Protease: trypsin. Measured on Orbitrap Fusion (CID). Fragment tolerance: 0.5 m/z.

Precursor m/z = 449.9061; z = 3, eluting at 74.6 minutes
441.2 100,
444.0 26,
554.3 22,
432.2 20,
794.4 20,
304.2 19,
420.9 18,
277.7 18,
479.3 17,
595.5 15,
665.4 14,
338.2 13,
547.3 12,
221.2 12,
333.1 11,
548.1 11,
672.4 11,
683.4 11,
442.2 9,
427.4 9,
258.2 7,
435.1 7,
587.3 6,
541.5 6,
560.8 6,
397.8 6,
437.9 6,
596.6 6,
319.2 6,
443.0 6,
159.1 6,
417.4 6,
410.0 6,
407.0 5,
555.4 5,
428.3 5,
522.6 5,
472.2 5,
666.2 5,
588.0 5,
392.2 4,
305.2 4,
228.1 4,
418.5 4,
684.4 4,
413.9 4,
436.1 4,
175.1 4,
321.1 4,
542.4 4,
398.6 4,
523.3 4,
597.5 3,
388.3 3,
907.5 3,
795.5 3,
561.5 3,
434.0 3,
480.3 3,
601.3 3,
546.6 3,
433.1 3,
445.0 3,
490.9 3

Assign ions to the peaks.
m/z 441.2: y3
m/z 444.0: parent-H2O+++
m/z 554.3: y4
m/z 794.4: b4
m/z 304.2: y2
m/z 277.7: y4++
m/z 479.3: b2
m/z 665.4: b3
m/z 221.2: y3++
m/z 333.1: y5-H2O++ or b3++
m/z 683.4: y5
m/z 442.2: y3 isotope
m/z 587.3: b7++
m/z 159.1: imm. W
m/z 555.4: y4 isotope
m/z 666.2: b3 isotope
m/z 392.2: b1
m/z 684.4: y5 isotope
m/z 175.1: y1
m/z 907.5: b5
m/z 795.5: b4 isotope
m/z 480.3: b2 isotope

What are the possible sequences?
1) [+304.2071]-SSWEIHER [confident, 99%]